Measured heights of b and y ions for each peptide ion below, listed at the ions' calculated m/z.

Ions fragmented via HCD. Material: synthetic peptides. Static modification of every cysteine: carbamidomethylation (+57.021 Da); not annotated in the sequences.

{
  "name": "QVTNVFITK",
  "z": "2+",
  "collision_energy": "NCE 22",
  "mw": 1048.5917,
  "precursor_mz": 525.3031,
  "masses": [921.5404, 903.4935, 822.4720, 802.4457, 721.4243, 689.3617, 607.3813, 542.2933, 508.3130, 461.2738, 411.7396, 361.2445, 329.1819, 248.1605, 228.1343, 147.1128],
  "heights": [0.045, 0.011, 0.899, 0.019, 0.284, 0.014, 0.281, 0.022, 1.000, 0.020, 0.545, 0.280, 0.033, 0.517, 0.413, 0.206],
  "ann": ["y8", "b8", "y7", "b7", "y6", "b6", "y5", "b5", "y4", "y8^2", "y7^2", "y3", "b3", "y2", "b2", "y1"]
}

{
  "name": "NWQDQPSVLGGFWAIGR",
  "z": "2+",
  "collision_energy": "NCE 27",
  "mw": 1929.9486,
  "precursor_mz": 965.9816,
  "masses": [1699.8228, 1630.8336, 1502.7750, 1387.7480, 1259.6896, 1162.6367, 1075.6047, 1068.5109, 976.5363, 955.4268, 908.9601, 863.4523, 815.9205, 806.4308, 769.3264, 749.4093, 672.2736, 630.3484, 602.3409, 544.2150, 429.1881, 416.2616, 345.2245, 301.1295, 232.1404, 175.1190],
  "heights": [0.009, 0.060, 0.198, 0.114, 1.000, 0.068, 0.044, 0.013, 0.278, 0.020, 0.024, 0.285, 0.035, 0.051, 0.006, 0.020, 0.101, 0.040, 0.058, 0.124, 0.126, 0.074, 0.068, 0.161, 0.176, 0.028],
  "ann": ["b15", "y15", "y14", "y13", "y12", "y11", "y10", "b9", "y9", "b8", "y16^2", "y8", "y15^2", "y7", "b6", "y6", "b5", "y12^2", "y5", "b4", "b3", "y4", "y3", "b2", "y2", "y1"]
}

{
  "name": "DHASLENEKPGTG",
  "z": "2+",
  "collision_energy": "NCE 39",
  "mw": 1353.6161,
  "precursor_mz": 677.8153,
  "masses": [1102.5375, 1031.5004, 1024.4694, 944.4683, 896.3745, 831.3843, 767.3318, 702.3417, 653.2889, 620.3018, 588.2988, 524.2463, 459.2562, 411.1623, 331.1612, 324.1302, 253.0931, 234.1084, 177.0870],
  "heights": [0.025, 0.025, 0.008, 0.008, 0.027, 0.022, 0.026, 0.016, 0.053, 0.015, 0.012, 0.031, 0.089, 0.137, 0.302, 0.382, 1.000, 0.034, 0.052],
  "ann": ["y11", "y10", "b9", "y9", "b8", "y8", "b7", "y7", "b6", "y12^2", "y6", "b5", "y5", "b4", "y4", "b3", "b2", "y3", "y2"]
}

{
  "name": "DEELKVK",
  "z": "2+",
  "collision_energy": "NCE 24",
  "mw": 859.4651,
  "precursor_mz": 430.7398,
  "masses": [745.4454, 714.3668, 616.4028, 487.3603, 487.2035, 374.2762, 374.1194, 373.2263, 246.1812, 245.0768, 147.1128],
  "heights": [0.036, 0.167, 1.000, 0.451, 0.124, 0.174, 0.331, 0.234, 0.229, 0.790, 0.332],
  "ann": ["y6", "b6", "y5", "y4", "b4", "y3", "b3", "y6^2", "y2", "b2", "y1"]
}

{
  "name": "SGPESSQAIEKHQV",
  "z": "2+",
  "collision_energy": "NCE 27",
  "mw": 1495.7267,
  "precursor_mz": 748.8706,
  "masses": [1255.6277, 1251.5964, 1126.5851, 1114.5375, 1039.5531, 986.4425, 952.5211, 857.4000, 824.4625, 753.4254, 744.3159, 705.3546, 690.3311, 676.8439, 673.2787, 640.3413, 626.3018, 563.7962, 545.2202, 511.2987, 458.1881, 383.2037, 371.1561, 246.1448, 242.1135, 145.0608],
  "heights": [0.042, 0.056, 0.262, 0.045, 0.245, 0.130, 0.117, 0.155, 0.228, 0.218, 0.147, 0.149, 1.000, 0.744, 0.073, 0.312, 0.133, 0.119, 0.017, 0.251, 0.075, 0.287, 0.155, 0.154, 0.045, 0.009],
  "ann": ["y11", "b12", "y10", "b11", "y9", "b10", "y8", "b9", "y7", "y6", "b8", "y13^2", "b13^2", "y12^2", "b7", "y5", "b12^2", "y10^2", "b6", "y4", "b5", "y3", "b4", "y2", "b3", "b2"]
}

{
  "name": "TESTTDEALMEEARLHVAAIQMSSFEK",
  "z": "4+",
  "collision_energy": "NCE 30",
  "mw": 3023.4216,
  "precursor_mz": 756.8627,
  "masses": [1303.6331, 1253.1093, 1210.6136, 1131.0745, 1111.5452, 1095.5559, 1040.5081, 1039.0139, 973.4937, 969.4710, 932.1177, 908.9724, 903.1071, 869.4245, 856.3869, 844.4510, 835.7419, 797.3996, 728.3284, 674.3399, 597.2878, 563.3031, 510.2558, 318.1296, 231.0975, 147.1128],
  "heights": [0.166, 0.138, 0.156, 0.227, 0.387, 0.317, 0.411, 0.528, 0.364, 0.266, 0.430, 0.141, 0.152, 0.151, 0.364, 0.206, 0.053, 0.149, 0.213, 0.071, 0.202, 0.043, 0.067, 0.078, 1.000, 0.152],
  "ann": ["y23^2", "y22^2", "y11", "y20^2", "y10", "y19^2", "y9", "y18^2", "y17^2", "y8", "y25^3", "y16^2", "y24^3", "y23^3", "y7", "y15^2", "y22^3", "y21^3", "y6", "y12^2", "y5", "y15^3", "y4", "b3", "b2", "y1"]
}